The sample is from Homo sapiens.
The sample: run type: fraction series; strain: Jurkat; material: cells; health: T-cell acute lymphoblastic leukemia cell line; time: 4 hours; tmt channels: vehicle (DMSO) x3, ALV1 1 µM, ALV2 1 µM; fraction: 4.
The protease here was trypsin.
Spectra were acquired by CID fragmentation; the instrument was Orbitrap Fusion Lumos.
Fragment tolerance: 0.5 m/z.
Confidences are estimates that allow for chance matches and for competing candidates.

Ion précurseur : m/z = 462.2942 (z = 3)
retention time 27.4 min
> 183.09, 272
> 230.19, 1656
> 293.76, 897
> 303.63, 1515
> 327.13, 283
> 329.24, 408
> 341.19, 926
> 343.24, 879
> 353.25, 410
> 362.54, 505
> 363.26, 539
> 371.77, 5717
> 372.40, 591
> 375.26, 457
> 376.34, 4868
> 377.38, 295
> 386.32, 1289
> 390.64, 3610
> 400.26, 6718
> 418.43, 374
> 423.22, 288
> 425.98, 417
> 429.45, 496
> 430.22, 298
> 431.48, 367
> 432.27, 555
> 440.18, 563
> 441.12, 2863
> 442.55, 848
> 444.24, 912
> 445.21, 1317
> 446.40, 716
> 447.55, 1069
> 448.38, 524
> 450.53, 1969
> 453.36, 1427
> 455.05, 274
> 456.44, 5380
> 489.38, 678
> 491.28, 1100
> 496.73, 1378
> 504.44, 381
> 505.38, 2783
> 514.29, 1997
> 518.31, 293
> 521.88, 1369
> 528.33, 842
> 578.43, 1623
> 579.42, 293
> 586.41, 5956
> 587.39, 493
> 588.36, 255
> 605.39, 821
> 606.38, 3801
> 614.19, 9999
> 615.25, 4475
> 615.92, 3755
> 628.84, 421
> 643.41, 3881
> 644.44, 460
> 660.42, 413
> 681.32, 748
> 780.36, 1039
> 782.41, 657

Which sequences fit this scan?
(tmt)-LGQDRPIK(tmt)
Estimated probability: 0.90
Alternatives: (tmt)-QDLRVAPK(tmt), probability 0.05
The fragments do not clearly separate these candidates.

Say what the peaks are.
400.26: b2 or b5++
586.41: y3
371.77: y4++
456.44: precursor-H2O+++
376.34: y1
643.41: b4
505.38: b7++
521.88: y7++
293.76: y3++
343.24: b1
528.33: b3
489.38: y2
429.45: y5++
587.39: y3 13C
644.44: b4 13C
377.38: y1 13C